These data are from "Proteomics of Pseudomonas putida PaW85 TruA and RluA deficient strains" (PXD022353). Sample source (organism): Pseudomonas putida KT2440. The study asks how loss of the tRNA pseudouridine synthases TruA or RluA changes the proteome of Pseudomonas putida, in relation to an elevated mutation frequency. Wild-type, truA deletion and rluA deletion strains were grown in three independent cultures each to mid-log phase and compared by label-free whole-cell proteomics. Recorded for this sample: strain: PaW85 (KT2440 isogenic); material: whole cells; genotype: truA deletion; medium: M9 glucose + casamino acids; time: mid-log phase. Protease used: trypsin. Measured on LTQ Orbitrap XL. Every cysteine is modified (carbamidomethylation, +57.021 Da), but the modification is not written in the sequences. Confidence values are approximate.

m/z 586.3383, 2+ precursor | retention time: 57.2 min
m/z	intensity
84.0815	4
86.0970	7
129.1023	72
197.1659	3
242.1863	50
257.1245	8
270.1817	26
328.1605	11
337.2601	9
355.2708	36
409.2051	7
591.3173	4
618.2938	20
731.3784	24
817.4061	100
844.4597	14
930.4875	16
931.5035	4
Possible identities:
1) LKIPEGTQTGK (confidence 0.90)
Formula: C51H90N14O17
Precursor error: +1.0 ppm
Bonds covered: 2 of 10
From protein: Chaperone protein DnaJ (dnaJ, Q88DU3)
Residues: 294-304
Species: Pseudomonas putida
Precursor neutral mass: 1170.662 Da
Order not shown by the fragments: L1-K2, P4-K11
Marked peaks:
mz,ion
817.4061,y8
409.2051,y8++
930.4875,y9
242.1863,b2
355.2708,b3
129.1023,y1-H2O
337.2601,b3-H2O
84.0815,imm K-NH3
86.0970,imm L/I